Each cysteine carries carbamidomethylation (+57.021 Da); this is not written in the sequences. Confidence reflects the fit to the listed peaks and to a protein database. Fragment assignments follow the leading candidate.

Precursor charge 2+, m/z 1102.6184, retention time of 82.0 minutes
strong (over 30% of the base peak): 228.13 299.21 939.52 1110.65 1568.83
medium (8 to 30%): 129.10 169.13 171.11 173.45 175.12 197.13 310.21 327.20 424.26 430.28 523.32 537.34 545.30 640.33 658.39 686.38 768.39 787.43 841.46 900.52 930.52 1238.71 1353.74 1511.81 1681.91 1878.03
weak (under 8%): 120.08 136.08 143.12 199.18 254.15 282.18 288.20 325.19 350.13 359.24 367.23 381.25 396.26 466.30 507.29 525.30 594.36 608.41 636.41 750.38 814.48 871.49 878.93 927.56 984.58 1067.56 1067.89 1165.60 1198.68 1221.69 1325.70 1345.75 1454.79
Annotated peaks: a2 (143.12), internal VP-CO (169.13), b2 (171.11), y1 (175.12), internal VP (197.13), b3 (228.13), internal GVP (254.15), y2 (288.20), a4 (299.21), internal PVL (310.21), b4 (327.20), y3 (359.24), internal PVLG (367.23), a5 (396.26), b5 (424.26), y4 (430.28), b6 (523.32), internal PVLGGT (525.30), y5 (545.30), a7 (608.41), b7 (636.41), y6 (658.39), y7 (787.43), y16++ (841.46), y8 (900.52), y18-H2O++ (930.52), y18++ (939.52), y10 (1110.65), y11-NH3 (1221.69), y11 (1238.71), y12 (1353.74), y13 (1454.79), y14 (1511.81), y15 (1568.83), y16 (1681.91), y18 (1878.03)
Possible sequences:
* AVGVPVLGGTDQPILEIDAAIR (99%)
Monoisotopic mass: 2203.2212 Da
Intensity explained: 79%
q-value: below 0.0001
Source protein: 2-oxoglutarate carboxylase (SMUL_2577, A0AA86DZ02)
Measured neutral mass: 2203.222 Da
Order taken from the database: A1-V2, P13-I14

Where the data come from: The study covers Sulfurospirillum multivorans and Sulfurospirillum cavolei NBRC 109482. Sample conditions: material: cells; extract: crude extract, short SDS gel cleanup. Proteins were cut into peptides with trypsin. Spectra from Orbitrap Fusion, fragmentation method HCD.